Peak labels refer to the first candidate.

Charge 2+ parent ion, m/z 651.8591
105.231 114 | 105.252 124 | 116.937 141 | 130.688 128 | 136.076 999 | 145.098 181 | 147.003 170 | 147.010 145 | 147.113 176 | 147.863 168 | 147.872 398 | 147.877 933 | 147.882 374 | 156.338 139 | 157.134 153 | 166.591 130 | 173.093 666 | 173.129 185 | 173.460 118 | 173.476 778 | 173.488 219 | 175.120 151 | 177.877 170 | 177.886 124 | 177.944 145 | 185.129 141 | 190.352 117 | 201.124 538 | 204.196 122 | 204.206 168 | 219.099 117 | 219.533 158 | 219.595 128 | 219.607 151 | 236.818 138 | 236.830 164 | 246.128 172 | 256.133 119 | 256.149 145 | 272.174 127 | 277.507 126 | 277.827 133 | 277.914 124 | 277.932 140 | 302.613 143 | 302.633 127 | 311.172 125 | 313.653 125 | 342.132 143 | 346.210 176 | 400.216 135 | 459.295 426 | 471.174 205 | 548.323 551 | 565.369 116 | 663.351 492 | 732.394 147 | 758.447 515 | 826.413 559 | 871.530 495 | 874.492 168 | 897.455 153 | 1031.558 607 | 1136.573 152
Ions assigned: a(2)+ 145.10; y(1)+ 147.11; b(2)+ 173.09; y(3)+ 346.21; y(4)+ 459.30; y(7)+ 758.45; b(8)-H2O+ 826.41; y(8)+ 871.53; y(9)+ 1031.56
First choice: TAVC[Carbamidomethyl]IDAILAQK, probability 0.99
PTMs: carbamidomethylation on C4
Elemental formula: C56H99N15O18S
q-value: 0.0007
Protein match: ATP synthase subunit alpha (atpA, Q72E02)
Stretches of unproven order: T1-A2, D6-I8, A10-Q11
Probably co-isolated: ALYPDEEPAAAYDYLPR (3+), giving y(1)+ 175.12; b(2)+ 185.13; y(2)+ 272.17; y(4)+ 548.32; y(5)+ 663.35; y(7)+ 897.46; y(10)+ 1136.57

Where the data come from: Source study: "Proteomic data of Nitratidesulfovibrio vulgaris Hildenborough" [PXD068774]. The sample was prepared from Nitratidesulfovibrio vulgaris str. Hildenborough. Recorded for this sample: strain: Hildenborough DSM 644; material: whole cell pellet; treatment: no sulfamethoxazole; dose: 0 µM; medium: hydrogen, acetate, sulfate; time: day 31, late stationary phase; extract: tryptic digest of crude extract. Protease used: trypsin. The measurements used Orbitrap Fusion as the mass spectrometer and HCD for fragmentation.